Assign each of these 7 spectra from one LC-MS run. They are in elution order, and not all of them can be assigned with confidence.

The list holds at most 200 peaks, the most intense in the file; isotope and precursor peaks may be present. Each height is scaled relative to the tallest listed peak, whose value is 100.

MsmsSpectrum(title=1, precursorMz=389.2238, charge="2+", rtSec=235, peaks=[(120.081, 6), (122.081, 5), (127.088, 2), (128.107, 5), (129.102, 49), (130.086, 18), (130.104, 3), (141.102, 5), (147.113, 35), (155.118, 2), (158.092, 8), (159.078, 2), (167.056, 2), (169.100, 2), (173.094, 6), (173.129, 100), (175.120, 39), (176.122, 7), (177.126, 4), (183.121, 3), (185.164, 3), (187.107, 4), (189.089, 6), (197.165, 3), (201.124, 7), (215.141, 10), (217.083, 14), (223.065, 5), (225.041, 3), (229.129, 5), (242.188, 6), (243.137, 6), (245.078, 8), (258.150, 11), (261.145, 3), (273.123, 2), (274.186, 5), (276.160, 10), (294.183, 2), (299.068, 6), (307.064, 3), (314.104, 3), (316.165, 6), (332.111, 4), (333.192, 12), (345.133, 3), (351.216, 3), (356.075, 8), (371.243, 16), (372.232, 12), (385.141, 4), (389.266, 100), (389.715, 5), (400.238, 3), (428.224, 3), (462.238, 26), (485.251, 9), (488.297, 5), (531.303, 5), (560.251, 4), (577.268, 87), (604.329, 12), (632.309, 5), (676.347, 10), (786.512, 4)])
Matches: no peptide assigned

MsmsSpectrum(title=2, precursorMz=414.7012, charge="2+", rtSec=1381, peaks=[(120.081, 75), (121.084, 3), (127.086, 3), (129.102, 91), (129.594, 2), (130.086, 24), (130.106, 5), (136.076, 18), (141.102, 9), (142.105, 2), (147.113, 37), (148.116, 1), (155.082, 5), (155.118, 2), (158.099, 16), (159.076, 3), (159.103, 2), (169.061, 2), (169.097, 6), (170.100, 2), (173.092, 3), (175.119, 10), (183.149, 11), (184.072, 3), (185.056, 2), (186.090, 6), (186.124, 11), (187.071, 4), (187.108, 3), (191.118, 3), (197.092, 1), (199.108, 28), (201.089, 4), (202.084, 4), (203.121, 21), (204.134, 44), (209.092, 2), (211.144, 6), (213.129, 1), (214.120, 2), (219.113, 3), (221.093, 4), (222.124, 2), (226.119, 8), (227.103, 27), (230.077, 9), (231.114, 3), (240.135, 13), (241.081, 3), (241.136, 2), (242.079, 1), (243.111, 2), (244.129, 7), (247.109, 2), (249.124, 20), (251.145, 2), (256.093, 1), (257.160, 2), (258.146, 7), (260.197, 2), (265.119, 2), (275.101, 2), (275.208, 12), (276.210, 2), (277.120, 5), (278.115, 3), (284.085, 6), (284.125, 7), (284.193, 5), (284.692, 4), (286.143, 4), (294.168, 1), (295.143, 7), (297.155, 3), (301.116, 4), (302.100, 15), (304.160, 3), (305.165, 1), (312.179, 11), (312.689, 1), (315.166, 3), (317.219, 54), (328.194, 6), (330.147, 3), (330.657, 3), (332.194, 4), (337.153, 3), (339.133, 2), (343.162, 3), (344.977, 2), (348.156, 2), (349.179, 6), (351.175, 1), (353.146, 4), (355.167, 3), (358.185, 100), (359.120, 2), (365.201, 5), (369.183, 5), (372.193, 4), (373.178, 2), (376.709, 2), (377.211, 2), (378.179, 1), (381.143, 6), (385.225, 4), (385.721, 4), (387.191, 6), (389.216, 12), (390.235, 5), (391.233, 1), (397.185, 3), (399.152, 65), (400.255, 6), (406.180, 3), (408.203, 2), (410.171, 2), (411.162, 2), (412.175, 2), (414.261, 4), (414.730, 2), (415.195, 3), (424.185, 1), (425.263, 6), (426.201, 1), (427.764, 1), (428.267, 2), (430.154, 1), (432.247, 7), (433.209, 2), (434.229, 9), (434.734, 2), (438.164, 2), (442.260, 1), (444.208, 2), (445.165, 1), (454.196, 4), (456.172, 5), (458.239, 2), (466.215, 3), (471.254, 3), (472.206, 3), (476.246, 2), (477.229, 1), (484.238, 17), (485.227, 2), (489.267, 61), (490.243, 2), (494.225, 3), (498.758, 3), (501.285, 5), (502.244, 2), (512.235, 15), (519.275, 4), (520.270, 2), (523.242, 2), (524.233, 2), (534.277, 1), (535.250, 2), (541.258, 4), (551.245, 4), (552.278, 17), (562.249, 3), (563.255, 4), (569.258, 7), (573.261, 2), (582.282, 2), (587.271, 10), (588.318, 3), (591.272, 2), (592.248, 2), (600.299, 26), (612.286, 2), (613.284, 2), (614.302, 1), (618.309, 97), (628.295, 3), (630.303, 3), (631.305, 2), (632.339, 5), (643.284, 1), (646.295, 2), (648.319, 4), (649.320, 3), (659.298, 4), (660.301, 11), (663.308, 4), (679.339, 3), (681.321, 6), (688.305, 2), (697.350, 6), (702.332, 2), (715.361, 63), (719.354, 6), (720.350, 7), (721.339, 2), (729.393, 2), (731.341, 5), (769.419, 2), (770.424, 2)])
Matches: no reliable match
A peptide near this m/z would explain some peaks: LPEGDLGK [z=2] - y1 = 147.11, y2 = 204.13, b2 = 211.14, y3 = 317.22, y4 = 432.25, y5 = 489.27, b5 = 512.24, y6 = 618.31, y7 = 715.36

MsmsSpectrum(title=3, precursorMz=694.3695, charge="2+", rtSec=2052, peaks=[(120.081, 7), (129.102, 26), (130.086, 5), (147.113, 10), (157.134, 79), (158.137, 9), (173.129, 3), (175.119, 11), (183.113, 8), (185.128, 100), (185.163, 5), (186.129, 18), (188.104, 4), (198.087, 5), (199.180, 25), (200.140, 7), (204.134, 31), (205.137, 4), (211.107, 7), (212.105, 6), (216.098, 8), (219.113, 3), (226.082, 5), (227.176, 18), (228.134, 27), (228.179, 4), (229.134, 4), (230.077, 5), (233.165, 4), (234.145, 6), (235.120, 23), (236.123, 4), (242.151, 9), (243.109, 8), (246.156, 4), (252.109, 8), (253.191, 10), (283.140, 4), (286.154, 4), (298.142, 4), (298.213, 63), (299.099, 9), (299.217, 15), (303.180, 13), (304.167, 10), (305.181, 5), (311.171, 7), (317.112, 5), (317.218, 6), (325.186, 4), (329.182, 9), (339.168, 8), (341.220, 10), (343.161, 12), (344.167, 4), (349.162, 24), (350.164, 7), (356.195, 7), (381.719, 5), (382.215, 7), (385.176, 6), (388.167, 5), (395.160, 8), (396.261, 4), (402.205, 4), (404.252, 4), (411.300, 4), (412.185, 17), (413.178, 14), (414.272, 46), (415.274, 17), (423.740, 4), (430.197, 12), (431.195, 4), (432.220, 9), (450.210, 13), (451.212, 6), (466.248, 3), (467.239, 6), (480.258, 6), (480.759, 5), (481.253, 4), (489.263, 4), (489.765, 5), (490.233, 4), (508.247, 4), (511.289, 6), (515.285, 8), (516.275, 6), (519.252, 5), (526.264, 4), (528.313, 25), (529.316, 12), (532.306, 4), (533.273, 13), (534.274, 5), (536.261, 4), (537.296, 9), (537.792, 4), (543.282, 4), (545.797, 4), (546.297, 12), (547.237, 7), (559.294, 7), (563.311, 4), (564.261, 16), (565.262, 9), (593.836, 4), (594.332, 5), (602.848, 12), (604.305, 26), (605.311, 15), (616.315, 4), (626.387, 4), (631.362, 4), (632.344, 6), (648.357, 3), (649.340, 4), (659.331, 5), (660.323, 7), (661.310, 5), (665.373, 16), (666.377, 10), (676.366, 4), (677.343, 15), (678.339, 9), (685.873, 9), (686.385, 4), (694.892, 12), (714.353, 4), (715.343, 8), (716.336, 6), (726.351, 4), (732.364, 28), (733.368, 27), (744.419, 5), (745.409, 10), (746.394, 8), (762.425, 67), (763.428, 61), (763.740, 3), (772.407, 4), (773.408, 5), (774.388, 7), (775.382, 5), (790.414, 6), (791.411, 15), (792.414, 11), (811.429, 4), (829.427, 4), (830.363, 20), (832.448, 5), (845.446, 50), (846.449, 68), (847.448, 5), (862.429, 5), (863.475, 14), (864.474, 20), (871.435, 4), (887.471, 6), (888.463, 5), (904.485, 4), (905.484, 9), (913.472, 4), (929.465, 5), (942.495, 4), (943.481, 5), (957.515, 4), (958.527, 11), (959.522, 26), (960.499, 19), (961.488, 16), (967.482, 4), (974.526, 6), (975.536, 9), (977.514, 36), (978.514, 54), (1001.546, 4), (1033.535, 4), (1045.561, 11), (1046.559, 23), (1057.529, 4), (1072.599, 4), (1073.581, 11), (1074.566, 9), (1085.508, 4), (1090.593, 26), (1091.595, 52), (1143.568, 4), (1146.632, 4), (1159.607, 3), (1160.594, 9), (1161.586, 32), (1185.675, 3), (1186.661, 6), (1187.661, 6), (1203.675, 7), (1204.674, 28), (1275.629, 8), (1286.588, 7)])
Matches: none found

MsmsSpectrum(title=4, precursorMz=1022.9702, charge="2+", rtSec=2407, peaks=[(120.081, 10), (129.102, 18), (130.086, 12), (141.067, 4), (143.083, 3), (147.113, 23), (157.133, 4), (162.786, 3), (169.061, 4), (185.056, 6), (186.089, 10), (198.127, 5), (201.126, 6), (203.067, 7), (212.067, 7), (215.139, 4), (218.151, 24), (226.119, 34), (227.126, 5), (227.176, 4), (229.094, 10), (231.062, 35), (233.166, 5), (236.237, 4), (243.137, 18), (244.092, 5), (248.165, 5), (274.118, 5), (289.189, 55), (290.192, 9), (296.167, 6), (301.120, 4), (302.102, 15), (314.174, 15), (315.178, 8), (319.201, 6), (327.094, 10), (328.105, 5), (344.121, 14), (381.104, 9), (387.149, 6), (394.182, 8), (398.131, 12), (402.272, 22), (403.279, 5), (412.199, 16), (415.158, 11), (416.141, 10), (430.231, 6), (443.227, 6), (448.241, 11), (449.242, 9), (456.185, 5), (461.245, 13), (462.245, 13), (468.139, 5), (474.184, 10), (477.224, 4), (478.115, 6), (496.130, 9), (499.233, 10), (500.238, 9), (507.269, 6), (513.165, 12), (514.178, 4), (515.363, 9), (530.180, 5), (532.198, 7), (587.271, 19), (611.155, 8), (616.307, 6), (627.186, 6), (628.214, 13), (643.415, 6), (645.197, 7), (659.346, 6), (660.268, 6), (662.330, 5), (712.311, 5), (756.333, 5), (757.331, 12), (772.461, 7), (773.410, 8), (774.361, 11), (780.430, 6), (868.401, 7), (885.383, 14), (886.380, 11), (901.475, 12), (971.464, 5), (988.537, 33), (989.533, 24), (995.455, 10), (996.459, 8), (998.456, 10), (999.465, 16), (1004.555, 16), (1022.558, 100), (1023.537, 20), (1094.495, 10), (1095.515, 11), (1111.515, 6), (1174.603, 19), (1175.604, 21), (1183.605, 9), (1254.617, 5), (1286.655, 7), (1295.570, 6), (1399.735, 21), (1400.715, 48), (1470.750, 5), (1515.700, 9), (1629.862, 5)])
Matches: none found

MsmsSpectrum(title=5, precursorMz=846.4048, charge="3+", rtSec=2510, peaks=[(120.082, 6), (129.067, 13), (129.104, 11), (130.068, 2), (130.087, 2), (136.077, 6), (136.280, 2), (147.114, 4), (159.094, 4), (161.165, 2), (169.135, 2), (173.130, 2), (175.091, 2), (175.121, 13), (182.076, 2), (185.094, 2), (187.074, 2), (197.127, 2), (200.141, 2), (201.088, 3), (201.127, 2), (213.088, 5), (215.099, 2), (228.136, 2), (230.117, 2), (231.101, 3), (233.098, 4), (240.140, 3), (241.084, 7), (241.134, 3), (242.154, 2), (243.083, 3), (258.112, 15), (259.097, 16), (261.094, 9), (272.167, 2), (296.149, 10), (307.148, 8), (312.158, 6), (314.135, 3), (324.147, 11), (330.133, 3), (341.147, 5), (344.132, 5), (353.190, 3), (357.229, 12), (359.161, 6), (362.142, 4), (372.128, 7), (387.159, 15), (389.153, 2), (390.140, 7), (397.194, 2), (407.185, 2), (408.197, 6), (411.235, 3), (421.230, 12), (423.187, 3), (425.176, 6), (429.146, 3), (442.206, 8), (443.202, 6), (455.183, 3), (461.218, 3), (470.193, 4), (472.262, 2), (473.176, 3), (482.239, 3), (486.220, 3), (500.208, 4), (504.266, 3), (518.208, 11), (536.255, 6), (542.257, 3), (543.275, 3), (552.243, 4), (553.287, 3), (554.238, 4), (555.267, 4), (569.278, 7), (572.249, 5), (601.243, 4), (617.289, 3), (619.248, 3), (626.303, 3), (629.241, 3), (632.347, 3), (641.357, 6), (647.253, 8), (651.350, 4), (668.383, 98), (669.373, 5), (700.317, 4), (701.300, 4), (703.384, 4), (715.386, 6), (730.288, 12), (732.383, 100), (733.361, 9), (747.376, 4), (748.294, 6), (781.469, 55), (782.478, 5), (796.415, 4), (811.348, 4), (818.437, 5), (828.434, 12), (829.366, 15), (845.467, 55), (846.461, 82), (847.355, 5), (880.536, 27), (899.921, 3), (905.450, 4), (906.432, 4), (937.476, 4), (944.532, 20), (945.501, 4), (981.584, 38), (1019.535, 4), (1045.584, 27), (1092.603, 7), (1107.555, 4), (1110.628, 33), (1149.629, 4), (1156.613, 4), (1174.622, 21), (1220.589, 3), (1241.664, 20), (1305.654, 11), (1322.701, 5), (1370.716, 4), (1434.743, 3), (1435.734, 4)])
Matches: unknown

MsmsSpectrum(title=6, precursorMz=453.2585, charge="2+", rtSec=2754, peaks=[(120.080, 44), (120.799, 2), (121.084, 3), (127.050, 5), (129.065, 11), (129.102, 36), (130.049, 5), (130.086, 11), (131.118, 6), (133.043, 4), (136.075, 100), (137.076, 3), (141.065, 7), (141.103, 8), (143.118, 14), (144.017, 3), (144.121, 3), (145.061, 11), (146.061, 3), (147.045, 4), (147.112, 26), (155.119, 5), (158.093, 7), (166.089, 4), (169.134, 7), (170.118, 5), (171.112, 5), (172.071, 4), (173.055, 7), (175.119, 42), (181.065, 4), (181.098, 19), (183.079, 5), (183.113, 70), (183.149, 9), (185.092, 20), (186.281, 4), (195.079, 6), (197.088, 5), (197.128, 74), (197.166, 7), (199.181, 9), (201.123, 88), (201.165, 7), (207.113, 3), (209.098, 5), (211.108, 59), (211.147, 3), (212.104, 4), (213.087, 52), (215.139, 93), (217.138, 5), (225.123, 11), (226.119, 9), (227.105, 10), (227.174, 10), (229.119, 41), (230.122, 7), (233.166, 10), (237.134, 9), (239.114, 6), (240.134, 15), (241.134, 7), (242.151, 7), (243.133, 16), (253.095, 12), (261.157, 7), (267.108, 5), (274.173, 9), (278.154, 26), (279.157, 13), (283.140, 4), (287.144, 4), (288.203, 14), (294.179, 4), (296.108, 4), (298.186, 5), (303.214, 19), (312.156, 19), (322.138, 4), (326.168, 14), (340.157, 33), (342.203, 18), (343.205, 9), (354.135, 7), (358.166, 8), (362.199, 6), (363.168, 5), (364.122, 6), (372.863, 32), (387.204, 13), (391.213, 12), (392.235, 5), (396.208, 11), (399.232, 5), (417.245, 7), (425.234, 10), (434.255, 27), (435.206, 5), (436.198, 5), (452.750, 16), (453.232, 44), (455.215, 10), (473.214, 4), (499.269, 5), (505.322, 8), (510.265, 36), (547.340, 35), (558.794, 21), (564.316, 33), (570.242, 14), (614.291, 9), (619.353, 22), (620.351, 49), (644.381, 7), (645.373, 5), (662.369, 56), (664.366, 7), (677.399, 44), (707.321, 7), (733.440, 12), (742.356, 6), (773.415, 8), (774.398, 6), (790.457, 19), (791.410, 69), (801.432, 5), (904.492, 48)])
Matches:
  DIIFELR - 0.55
  DLLFEIR - 0.05
Leucine and isoleucine cannot be told apart here.
Fragment assignments (best match): imm F = 120.08, imm F M+1 = 121.08, y1-NH3 = 158.09, y1 = 175.12, a2 = 201.12, b2-H2O = 211.11, b2 = 229.12, b2 M+1 = 230.12, y2 = 288.20, b3 = 342.20, b3 M+1 = 343.21, y3-H2O = 399.23, y3 = 417.25, y4 = 564.32, y5 = 677.40

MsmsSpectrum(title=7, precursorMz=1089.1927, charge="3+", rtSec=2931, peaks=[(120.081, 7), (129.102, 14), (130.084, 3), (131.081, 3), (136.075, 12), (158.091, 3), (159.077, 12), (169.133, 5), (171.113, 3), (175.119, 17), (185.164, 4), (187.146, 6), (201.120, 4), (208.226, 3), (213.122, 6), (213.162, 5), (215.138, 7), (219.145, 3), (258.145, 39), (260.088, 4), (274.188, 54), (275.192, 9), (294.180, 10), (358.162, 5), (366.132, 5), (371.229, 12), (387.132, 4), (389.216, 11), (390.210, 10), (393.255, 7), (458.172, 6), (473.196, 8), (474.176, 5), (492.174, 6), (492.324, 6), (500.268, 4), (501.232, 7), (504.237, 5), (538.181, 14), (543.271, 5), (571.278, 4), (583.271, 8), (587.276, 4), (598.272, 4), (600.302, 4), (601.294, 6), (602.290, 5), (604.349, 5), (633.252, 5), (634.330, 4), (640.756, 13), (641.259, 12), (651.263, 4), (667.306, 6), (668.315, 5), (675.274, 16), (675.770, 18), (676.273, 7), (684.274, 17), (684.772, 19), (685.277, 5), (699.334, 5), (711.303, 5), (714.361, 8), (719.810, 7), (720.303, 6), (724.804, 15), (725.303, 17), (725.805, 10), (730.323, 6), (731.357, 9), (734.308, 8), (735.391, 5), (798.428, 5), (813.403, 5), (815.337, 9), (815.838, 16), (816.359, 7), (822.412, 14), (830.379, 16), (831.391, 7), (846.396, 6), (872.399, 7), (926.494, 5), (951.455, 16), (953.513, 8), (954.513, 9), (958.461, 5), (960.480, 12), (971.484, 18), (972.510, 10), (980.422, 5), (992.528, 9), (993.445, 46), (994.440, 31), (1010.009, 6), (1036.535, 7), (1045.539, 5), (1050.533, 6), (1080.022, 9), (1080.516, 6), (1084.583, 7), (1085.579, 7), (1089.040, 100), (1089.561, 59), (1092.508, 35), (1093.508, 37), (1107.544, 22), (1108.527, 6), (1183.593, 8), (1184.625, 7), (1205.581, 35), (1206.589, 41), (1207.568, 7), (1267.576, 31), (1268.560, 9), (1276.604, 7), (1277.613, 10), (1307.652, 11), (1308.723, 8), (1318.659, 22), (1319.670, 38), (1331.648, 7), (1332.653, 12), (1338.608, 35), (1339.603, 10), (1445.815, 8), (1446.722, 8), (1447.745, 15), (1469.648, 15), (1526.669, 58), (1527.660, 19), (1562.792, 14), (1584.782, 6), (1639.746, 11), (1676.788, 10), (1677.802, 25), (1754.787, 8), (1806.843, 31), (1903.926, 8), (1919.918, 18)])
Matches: no peptide assigned

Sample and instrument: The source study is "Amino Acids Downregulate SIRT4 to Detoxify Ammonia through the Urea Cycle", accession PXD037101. Material from Mus musculus was analysed. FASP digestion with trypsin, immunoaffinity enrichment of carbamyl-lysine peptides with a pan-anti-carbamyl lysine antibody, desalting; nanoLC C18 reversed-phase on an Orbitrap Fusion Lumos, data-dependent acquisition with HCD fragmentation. Experimental condition: material: liver; extract: carbamyl-lysine peptide immunoenrichment. Digested with trypsin. Spectra were acquired by HCD fragmentation; the instrument was Orbitrap Fusion Lumos.